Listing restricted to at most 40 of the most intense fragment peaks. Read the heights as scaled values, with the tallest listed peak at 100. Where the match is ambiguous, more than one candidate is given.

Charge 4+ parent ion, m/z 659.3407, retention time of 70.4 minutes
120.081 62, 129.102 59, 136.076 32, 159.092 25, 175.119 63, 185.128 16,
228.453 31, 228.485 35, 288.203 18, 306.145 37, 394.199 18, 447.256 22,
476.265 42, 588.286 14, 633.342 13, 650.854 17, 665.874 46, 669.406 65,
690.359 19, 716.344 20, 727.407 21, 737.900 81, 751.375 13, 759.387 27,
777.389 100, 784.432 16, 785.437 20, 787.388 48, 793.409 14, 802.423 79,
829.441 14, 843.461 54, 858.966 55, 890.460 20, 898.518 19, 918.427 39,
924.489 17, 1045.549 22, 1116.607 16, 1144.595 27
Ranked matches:
1) TRMQAQAMLEGSPQLNMVGLFRR (prob. 0.90)
Modifications: none | Theoretical neutral mass: 2633.3353 Da | Matched intensity: 43% | Backbone bonds with an ion: 8 of 22 | Protein match: Mitochondrial adenyl nucleotide antiporter SLC25A24 (SLC25A24, Q6NUK1) | Species: Homo sapiens
Ions assigned:
120.081 62 "Imm-F", 129.102 59 "unknown", 136.076 32 "unknown", 159.092 25 "unknown", 175.119 63 "y(1)+", 185.128 16 "unknown",
228.453 31 "unknown", 228.485 35 "unknown", 288.203 18 "unknown", 306.145 37 "unknown", 394.199 18 "b(7)++", 447.256 22 "unknown",
476.265 42 "unknown", 588.286 14 "b(5)+", 633.342 13 "unknown", 650.854 17 "unknown", 665.874 46 "y(11)++", 669.406 65 "unknown",
690.359 19 "unknown", 716.344 20 "b(6)+", 727.407 21 "unknown", 737.900 81 "y(13)++", 751.375 13 "unknown", 759.387 27 "a(7)+",
777.389 100 "unknown", 784.432 16 "unknown", 785.437 20 "unknown", 787.388 48 "b(7)+", 793.409 14 "y(14)-H2O++", 802.423 79 "y(14)++",
829.441 14 "unknown", 843.461 54 "unknown", 858.966 55 "y(15)++", 890.460 20 "unknown", 898.518 19 "unknown", 918.427 39 "b(8)+",
924.489 17 "y(16)++", 1045.549 22 "unknown", 1116.607 16 "unknown", 1144.595 27 "unknown"

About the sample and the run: The sample was prepared from Homo sapiens. Nuclear extracts (5 mg) immunoprecipitated with mNeonGreen-Trap magnetic agarose beads, on-bead trypsin/LysC digestion, C18 StageTip desalting; label-free nanoLC-MS/MS on Orbitrap Exploris 480. The sample: strain: HEK-293T; material: nuclear extract; extract: mNeonGreen-Trap immunoprecipitation. Cleavage enzyme: trypsin. The instrument was Orbitrap Exploris 480, and the fragmentation method was HCD.